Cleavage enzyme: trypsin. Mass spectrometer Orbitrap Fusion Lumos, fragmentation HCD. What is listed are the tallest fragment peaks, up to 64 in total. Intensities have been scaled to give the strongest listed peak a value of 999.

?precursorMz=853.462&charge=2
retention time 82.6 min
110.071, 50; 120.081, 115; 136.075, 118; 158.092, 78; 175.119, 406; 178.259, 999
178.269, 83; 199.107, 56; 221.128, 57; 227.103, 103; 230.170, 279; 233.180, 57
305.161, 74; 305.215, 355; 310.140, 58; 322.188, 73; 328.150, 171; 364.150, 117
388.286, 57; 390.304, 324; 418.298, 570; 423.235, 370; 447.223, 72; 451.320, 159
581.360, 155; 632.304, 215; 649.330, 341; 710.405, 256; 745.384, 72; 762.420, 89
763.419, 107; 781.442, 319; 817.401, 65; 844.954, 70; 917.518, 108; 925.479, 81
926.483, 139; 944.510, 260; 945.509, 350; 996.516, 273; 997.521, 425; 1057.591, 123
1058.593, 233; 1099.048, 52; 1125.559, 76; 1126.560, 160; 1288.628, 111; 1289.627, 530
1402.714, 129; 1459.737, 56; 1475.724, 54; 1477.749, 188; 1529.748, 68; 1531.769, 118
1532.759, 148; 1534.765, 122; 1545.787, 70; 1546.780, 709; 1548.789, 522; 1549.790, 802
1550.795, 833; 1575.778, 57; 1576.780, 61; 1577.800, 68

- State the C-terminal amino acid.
  Residue: arginine (R).

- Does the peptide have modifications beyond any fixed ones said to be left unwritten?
  Yes, the peptide carries a TMTpro tag on the N-terminus.

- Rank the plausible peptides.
  [+304.2071]-LYEAYLPETFR - high, 99%

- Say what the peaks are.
  175.119: y1
322.188: y2
423.235: y3
649.330: y5
762.420: y6
925.479: y7
996.516: y8
1125.559: y9
1288.628: y10
418.298: b1
581.360: b2
710.405: b3
781.442: b4
944.510: b5
1057.591: b6
158.092: y1-NH3
305.161: y2-NH3
632.304: y5-NH3
745.384: y6-NH3
390.304: a1
844.954: p-NH3 2+
310.140: PET-H2O internal
328.150: PET internal
364.150: YEA internal
120.081: imm. F
136.075: imm. Y
305.215: whole tag